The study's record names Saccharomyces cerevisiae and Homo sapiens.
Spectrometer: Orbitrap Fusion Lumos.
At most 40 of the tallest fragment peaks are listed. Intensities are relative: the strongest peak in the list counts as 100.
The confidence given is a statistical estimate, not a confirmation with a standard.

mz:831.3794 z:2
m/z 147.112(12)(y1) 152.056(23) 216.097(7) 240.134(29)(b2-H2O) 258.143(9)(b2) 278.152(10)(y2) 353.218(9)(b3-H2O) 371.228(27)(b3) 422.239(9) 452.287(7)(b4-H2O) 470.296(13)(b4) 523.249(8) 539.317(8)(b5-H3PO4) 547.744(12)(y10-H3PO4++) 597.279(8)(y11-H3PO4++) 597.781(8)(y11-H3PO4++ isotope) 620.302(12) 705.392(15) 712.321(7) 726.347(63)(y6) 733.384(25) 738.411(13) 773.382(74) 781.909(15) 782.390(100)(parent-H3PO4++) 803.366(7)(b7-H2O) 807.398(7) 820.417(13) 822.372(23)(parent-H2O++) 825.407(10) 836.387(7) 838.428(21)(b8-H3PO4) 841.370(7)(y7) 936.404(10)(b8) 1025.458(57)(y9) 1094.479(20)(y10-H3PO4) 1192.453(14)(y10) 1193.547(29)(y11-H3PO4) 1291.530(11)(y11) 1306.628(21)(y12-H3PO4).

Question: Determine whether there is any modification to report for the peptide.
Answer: Yes, modified as follows: phosphorylation on S5.

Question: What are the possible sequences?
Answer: EKLVS[+79.9663]PSDPTSYMK 99%

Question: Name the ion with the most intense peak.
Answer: The ion parent-H3PO4++ gives the peak at m/z 782.390; it corresponds to the whole peptide after loss of phosphoric acid.

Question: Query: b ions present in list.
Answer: b2, b3, b4 and b8.

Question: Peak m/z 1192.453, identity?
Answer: Ion y10 is the peak at m/z 1192.453: the last 10 residues (SPSDPTSYMK), charge 1+.